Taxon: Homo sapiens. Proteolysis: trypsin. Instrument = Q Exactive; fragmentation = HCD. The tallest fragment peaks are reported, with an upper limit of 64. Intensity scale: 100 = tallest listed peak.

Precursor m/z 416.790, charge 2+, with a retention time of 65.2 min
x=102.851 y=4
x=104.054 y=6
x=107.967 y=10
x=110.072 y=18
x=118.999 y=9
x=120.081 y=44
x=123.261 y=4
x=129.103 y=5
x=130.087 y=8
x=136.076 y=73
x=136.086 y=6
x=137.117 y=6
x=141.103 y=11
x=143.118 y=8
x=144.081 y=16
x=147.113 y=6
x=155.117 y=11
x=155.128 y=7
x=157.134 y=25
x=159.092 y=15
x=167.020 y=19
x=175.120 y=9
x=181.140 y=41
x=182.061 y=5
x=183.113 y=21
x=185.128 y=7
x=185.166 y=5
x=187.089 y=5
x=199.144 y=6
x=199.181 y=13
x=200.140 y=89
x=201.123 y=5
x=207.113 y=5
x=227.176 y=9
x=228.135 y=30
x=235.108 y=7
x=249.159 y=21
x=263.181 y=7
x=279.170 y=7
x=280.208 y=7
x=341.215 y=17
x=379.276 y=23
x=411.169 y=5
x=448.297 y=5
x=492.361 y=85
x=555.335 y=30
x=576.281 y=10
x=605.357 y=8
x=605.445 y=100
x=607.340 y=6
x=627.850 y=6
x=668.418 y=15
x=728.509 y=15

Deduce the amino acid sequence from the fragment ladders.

The precursor, m/z 416.790 with charge state 2+, has neutral mass 831.565 Da.

Start at 19.018 (water plus a proton) and follow the y series from the C-terminus:
y1 181.140: +162.122 = R(+6.02)
y2 280.208: +99.068 = V
y3 379.276: +99.068 = V
y4 492.361: +113.085 = L/I
y5 605.445: +113.084 = L/I
MH+ exceeds the last y ion by 227.13, corresponding to a gap that fits A + R, or L/I + N, or Q + V (order open)

b series, N-terminal residue first, counted from a proton (1.007):
b2 228.135: +227.128 = a gap that fits A + R, or L/I + N, or Q + V (order open)
b3 341.215: +113.080 = L/I

So far the sequence reads (227.128 Da)LLVVR[Label:13C(6)], with masses in place of the unread parts. Leu and Ile weigh the same, so both are written L.

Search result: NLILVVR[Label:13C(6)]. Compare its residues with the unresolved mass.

227.128: NL, 227.127 by calculation
Calculated mass 831.564 Da; observed 831.565 Da.

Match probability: 0.99
Peak labels:
| m/z | ion |
|---|---|
| 181.140 | y1 |
| 199.144 | int(VV) |
| 199.181 | int(LI-28) |
| 200.140 | a2 |
| 227.176 | int(LI) |
| 228.135 | b2 |
| 263.181 | y2-17 |
| 280.208 | y2 |
| 341.215 | b3 |
| 379.276 | y3 |
| 492.361 | y4 |
| 605.445 | y5 |